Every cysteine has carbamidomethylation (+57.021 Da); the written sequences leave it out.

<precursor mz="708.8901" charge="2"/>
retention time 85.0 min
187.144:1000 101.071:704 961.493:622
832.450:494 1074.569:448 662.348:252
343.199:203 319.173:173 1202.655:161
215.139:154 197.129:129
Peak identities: 319.173 y(3) +GSR; 662.348 y(6) +LTE; 832.450 y(8) +GL; 961.493 y(9) +E; 1074.569 y(10) +L; 1202.655 y(11) +Q; 215.139 b(2) +TL; 343.199 b(3) +Q; 197.129 b(2)-H2O; 187.144 a(2); 101.071 immonium Q
Possible identities:
1) TLQLEGLLTEGSR | high, 99%
Formula: C60H105N17O22; Error: +2.6 ppm; Share of listed intensity explained: 100%; Backbone bonds with an ion: 6 of 12; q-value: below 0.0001; Measured neutral mass: 1415.766 Da

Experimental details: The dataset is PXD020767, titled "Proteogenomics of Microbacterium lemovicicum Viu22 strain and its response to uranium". The sample was prepared from Microbacterium sp. LEw-1055. Sample conditions: strain: Viu22. The digesting enzyme was trypsin. Data were collected on Q Exactive HF.